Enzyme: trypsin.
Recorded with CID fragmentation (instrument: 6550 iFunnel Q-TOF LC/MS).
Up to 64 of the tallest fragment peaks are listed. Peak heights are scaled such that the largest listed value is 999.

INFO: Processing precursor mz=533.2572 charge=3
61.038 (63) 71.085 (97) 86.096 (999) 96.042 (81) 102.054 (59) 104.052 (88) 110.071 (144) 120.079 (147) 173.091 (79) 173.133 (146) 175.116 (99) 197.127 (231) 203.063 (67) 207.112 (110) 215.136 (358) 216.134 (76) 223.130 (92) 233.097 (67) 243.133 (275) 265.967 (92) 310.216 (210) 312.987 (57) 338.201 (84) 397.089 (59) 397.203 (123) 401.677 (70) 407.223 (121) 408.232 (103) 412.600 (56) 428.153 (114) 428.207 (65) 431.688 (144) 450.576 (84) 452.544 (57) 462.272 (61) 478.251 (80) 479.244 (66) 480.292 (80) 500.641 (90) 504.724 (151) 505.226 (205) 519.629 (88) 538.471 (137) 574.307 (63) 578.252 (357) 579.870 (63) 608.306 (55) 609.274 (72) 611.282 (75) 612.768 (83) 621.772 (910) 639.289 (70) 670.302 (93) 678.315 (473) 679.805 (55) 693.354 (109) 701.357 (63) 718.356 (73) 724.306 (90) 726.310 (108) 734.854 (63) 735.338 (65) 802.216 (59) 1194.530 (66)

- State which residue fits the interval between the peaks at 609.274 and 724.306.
  The two peaks differ by 115.032; this matches aspartate (D), residue mass 115.027.

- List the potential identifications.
  ELLSFFHDMATMR
ID confidence: very strong, 99%

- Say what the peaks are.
  86.096 = L/I immonium, 102.054 = a1+, 104.052 = M immonium, 110.071 = H immonium, 120.079 = F immonium, 173.091 = AT internal, 175.116 = y1+, 215.136 = a2+, 233.097 = TM internal, 243.133 = b2+, 338.201 = b3-H2O+, 452.544 = y11+++, 478.251 = y4+, 504.724 = y8++, 578.252 = y9++, 609.274 = y5+, 612.768 = y10-H2O++, 621.772 = y10++, 678.315 = y11++, 724.306 = y6+, 734.854 = y12++